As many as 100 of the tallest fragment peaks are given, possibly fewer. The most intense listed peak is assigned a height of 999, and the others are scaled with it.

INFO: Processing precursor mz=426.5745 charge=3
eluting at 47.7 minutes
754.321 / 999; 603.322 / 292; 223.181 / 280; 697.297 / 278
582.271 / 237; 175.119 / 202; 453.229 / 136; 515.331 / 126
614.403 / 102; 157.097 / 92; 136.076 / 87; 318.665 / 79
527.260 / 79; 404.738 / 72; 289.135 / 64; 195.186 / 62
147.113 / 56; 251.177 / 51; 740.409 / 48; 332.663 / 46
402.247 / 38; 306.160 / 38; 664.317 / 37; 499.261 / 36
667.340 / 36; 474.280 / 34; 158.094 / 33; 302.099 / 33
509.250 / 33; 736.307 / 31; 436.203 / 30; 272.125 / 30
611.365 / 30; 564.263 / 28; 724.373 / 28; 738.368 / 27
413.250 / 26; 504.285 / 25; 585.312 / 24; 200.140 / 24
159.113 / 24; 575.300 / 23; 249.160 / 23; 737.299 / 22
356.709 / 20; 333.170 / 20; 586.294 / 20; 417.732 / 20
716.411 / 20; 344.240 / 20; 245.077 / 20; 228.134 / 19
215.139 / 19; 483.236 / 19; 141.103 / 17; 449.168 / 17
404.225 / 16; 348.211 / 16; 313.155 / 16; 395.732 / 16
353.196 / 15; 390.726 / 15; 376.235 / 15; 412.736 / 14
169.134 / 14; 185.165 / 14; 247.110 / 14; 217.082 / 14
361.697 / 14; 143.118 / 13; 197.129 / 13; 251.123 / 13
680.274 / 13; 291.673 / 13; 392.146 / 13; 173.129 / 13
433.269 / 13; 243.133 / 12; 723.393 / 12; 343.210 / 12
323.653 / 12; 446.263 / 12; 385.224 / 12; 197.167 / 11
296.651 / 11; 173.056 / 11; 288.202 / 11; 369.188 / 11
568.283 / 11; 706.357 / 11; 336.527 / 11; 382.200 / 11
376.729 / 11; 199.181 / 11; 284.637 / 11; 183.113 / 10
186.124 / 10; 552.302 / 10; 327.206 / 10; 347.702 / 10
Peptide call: [+26.0157]-RADGTHVINLR [65%]
Observed mass: 1276.702 Da
Interpreted peaks:
175.119	y_1
288.202	y_2
402.247	y_3
515.331	y_4
614.403	y_5
376.235	y_6++
369.188	b_3
527.260	b_5
664.317	b_6
332.663	b_6++
382.200	b_7++
552.302	b_10++
158.094	y_1-NH3
385.224	y_3-NH3
446.263	y_8-H2O++
509.250	b_5-H2O
323.653	b_6-H2O++
499.261	a_5

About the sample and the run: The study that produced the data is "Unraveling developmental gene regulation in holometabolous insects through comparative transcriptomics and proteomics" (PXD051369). organism=Bombyx mori. Recorded for this sample: material: whole animal; time: pupa, day 3 post-pupation; stage: pupa. Digestion: trypsin. The mass spectrometer used was Orbitrap Exploris 480, with HCD as the fragmentation method.